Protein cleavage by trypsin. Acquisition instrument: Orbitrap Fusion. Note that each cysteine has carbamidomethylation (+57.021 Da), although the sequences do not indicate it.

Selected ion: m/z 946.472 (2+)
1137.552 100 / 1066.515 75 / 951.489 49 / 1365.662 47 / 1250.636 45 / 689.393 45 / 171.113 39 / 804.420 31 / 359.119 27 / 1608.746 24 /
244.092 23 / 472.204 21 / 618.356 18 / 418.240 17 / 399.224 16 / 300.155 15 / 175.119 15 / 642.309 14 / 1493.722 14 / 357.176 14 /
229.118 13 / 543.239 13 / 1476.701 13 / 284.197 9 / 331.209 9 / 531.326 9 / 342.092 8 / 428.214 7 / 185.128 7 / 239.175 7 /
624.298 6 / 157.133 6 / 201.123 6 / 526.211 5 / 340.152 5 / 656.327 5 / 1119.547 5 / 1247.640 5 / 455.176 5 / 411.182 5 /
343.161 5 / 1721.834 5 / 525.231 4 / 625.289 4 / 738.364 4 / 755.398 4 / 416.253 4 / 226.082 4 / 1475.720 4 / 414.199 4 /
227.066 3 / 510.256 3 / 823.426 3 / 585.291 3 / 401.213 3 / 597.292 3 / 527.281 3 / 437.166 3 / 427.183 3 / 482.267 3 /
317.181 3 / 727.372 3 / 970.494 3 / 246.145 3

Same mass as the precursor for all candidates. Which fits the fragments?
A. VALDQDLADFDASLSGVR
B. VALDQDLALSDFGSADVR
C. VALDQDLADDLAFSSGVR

VALDQDLADFDASLSGVR, labeled A. Matched b and y ions per candidate: 21 for A, 14 for B and 17 for C.

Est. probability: 0.99
Assigned peaks: int. AL-CO 157.133; b2 171.113; y1 175.119; int. AL 185.128; int. SL 201.123; int. LD 229.118; int. DQ 244.092; b3 284.197; int. ALD 300.155; y3 331.209; int. LDQ 357.176; int. DQD 359.119; b4 399.224; y4-NH3 401.213; y4 418.240; int. ALDQ 428.214; int. LDQD 472.204; b5-NH3 510.256; b5 527.281; y5 531.326; y6 618.356; b6-H2O 624.298; b6 642.309; y7 689.393; b7-NH3 738.364; b7 755.398; y8 804.420; y9 951.489; y10 1066.515; y11-H2O 1119.547; y11 1137.552; y12 1250.636; y13 1365.662; y14-H2O 1475.720; y14-NH3 1476.701; y14 1493.722; y15 1608.746; y16 1721.834